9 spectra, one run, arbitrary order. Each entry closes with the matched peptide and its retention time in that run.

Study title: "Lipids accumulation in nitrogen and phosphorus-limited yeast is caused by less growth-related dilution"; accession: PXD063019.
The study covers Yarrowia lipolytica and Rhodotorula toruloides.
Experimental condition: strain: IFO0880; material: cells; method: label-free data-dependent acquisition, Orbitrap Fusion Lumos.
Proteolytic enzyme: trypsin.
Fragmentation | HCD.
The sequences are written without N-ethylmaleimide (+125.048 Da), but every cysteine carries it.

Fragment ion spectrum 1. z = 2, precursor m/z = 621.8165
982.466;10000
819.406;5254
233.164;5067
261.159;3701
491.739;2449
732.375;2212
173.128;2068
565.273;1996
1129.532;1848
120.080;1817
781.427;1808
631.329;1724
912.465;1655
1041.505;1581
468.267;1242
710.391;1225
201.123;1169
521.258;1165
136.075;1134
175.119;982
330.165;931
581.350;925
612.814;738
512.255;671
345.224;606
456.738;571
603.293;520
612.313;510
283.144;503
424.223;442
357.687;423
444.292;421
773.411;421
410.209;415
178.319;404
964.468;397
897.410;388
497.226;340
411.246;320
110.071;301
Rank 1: IFYSTYGHVR (very high, 99%)
Matched peaks:
110.071  H immonium
120.080  F immonium
136.075  Y immonium
175.119  y1
233.164  a2
261.159  b2
357.687  y6-18(2+)
410.209  y7(2+)
411.246  y3
424.223  b3
468.267  y4
491.739  y8(2+)
565.273  y9(2+)
612.814  precursor-18(2+)
631.329  y5
732.375  y6
819.406  y7
964.468  y8-18
982.466  y8
1129.532  y9
Retention time: 61.1 min

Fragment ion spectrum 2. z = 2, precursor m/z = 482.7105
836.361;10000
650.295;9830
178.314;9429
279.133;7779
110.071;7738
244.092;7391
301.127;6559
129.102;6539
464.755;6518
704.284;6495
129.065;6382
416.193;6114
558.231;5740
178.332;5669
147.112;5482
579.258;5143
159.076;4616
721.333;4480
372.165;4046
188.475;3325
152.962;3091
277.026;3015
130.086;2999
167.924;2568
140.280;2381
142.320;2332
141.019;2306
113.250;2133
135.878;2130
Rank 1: GADAAYHPY (very high, 99%)
Matched peaks:
110.071  H immonium
129.065  b2
244.092  b3
279.133  y2
301.127  internal-YH
372.165  internal-AYH
416.193  y3
579.258  y4
650.295  y5
721.333  y6
836.361  y7
Retention time: 27.5 min

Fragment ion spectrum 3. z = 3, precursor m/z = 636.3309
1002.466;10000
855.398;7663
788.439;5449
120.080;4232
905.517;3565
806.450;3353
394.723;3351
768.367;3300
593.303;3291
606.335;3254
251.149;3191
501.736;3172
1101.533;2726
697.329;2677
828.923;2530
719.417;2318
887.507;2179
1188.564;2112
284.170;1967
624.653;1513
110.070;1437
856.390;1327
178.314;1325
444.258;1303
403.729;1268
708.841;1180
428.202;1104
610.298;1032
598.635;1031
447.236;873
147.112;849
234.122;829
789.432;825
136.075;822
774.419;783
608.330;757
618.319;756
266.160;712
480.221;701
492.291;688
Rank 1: LHGLANLSVFSASYYHK (very high, 99%)
Matched peaks:
110.070  H immonium
120.080  F immonium
136.075  Y immonium
147.112  y1
251.149  b2
266.160  y2-18
284.170  y2
394.723  b8-18(2+)
403.729  b8(2+)
428.202  y7(2+)
444.258  b9-18(2+)
447.236  y3
492.291  b5
501.736  y8(2+)
598.635  y16(3+)
606.335  b6
610.298  y4
697.329  y5
719.417  b7
768.367  y6
788.439  b8-18
806.450  b8
828.923  y15(2+)
855.398  y7
887.507  b9-18
905.517  b9
1002.466  y8
1101.533  y9
1188.564  y10
Retention time: 63.5 min

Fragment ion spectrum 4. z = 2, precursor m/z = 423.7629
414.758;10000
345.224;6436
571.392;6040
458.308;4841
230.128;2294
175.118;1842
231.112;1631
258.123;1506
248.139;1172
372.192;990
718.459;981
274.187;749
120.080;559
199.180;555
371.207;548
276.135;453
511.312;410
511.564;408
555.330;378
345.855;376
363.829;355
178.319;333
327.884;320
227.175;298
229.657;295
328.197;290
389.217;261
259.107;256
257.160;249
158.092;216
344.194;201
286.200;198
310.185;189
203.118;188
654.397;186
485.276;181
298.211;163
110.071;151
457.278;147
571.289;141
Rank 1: QFLIAVR (very high, 99%)
Matched peaks:
120.080  F immonium
158.092  y1-17
175.118  y1
199.180  internal-LI-28
227.175  internal-LI
229.657  y4(2+)
248.139  a2
257.160  y2-17
258.123  b2-18
259.107  b2-17
274.187  y2
276.135  b2
286.200  y5(2+)
298.211  internal-LIA
328.197  y3-17
345.224  y3
371.207  b3-18
372.192  b3-17
389.217  b3
414.758  precursor-18(2+)
458.308  y4
485.276  b4-17
555.330  b5-18
571.392  y5
654.397  b6-18
718.459  y6
Retention time: 58.6 min

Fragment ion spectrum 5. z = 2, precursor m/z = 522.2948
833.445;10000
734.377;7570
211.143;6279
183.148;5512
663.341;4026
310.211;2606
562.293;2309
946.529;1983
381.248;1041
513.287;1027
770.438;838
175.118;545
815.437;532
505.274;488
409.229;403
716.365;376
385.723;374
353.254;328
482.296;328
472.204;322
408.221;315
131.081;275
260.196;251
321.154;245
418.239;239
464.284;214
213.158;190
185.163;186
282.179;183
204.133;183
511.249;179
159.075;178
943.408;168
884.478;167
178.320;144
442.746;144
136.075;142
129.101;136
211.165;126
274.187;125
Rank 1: PLVATGSSGVR (very high, 99%)
Matched peaks:
131.081  internal-TG-28
159.075  internal-TG
175.118  y1
183.148  a2
185.163  internal-LV-28
211.143  b2
213.158  internal-LV
274.187  y2
310.211  b3
353.254  a4
381.248  b4
408.221  y9-18(2+)
418.239  y4
464.284  b5-18
482.296  b5
505.274  y5
513.287  precursor-18(2+)
562.293  y6
663.341  y7
716.365  y8-18
734.377  y8
815.437  y9-18
833.445  y9
946.529  y10
Retention time: 30.5 min

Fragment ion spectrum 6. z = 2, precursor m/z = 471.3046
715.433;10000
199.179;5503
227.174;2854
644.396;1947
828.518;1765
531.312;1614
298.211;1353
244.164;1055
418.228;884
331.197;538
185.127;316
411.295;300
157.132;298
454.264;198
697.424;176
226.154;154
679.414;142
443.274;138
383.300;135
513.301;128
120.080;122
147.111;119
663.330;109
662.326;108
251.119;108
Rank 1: LLALLSSPK (very high, 99%)
Matched peaks:
147.111  y1
157.132  internal-LA-28
185.127  internal-LA
199.179  a2
226.154  y2-18
227.174  b2
244.164  y2
298.211  b3
331.197  y3
383.300  a4
411.295  b4
418.228  y4
513.301  y5-18
531.312  y5
644.396  y6
697.424  y7-18
715.433  y7
828.518  y8
Retention time: 63.0 min

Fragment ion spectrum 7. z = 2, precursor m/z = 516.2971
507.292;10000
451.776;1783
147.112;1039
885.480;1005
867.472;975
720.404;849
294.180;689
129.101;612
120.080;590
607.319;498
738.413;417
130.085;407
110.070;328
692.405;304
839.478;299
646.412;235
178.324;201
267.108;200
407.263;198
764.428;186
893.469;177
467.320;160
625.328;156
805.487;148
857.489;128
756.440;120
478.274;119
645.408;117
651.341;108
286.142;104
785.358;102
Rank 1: EPLRELFK (very high, 99%)
Matched peaks:
120.080  F immonium
129.101  y1-18
130.085  y1-17
147.112  y1
294.180  y2
407.263  y3
451.776  y7(2+)
478.274  b4-18
507.292  precursor-18(2+)
607.319  b5-18
625.328  b5
692.405  y5
720.404  b6-18
738.413  b6
756.440  internal-PLRELF
805.487  y6
857.489  a7
867.472  b7-18
885.480  b7
Retention time: 74.8 min

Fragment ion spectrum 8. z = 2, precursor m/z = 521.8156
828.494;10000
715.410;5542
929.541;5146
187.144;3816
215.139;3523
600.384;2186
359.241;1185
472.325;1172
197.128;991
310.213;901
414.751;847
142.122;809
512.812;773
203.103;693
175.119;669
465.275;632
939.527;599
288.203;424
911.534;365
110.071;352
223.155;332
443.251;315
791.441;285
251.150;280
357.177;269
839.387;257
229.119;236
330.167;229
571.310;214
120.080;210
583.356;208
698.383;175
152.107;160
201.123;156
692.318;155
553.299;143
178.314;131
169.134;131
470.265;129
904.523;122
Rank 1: ITLDQLALR (very high, 99%)
Matched peaks:
175.119  y1
187.144  a2
197.128  b2-18
201.123  internal-LD-28
215.139  b2
229.119  internal-LD
288.203  y2
310.213  b3-18
330.167  internal-TLD
357.177  internal-LDQ
359.241  y3
414.751  y7(2+)
443.251  b4
465.275  y8(2+)
470.265  internal-LDQL
472.325  y4
512.812  precursor-18(2+)
553.299  b5-18
571.310  b5
583.356  y5-17
600.384  y5
698.383  y6-17
715.410  y6
828.494  y7
911.534  y8-18
929.541  y8
Retention time: 66.7 min

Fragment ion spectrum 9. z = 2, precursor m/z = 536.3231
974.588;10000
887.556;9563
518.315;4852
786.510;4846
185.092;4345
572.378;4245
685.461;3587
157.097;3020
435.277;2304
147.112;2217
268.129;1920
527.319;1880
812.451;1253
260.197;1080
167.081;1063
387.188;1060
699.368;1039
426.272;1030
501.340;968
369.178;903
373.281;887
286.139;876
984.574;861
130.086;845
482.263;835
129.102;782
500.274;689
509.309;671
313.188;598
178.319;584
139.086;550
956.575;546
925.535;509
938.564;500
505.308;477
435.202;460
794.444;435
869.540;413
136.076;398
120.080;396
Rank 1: PSTTIAQLIK (very high, 99%)
Matched peaks:
129.102  y1-18
130.086  y1-17
147.112  y1
157.097  a2
167.081  b2-18
185.092  b2
260.197  y2
268.129  b3-18
286.139  b3
313.188  internal-IAQ
369.178  b4-18
373.281  y3
387.188  b4
426.272  internal-IAQL
435.277  y8-18(2+)
482.263  b5-18
500.274  b5
501.340  y4
527.319  precursor-18(2+)
572.378  y5
685.461  y6
699.368  b7
786.510  y7
794.444  b8-18
812.451  b8
869.540  y8-18
887.556  y8
925.535  b9
956.575  y9-18
974.588  y9
Retention time: 57.6 min